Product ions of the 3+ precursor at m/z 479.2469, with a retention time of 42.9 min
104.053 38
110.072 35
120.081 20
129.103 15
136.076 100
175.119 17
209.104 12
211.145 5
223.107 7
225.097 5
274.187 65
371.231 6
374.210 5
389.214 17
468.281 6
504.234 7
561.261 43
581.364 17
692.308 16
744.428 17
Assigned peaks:
| m/z | ion |
|---|---|
| 175.119 | y1 |
| 274.187 | y2 |
| 389.214 | y3 |
| 561.261 | y5 |
| 692.308 | y6 |
| 371.231 | b3 |
| 468.281 | b4 |
| 581.364 | b5 |
| 744.428 | b6 |
| 211.145 | int. PL |
| 104.053 | Imm-M |
| 136.076 | Imm-Y |
Proposed peptides:
1. KLEPLYMGDDVR [99%]
Formula: C63H102N16O20S; Calculated monoisotopic mass: 1434.7177 Da; Intensity explained: 77%; Observed mass: 1434.719 Da

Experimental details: Species of origin: Microbacterium sp. The protease used was trypsin. The measurements were made on Q Exactive HF.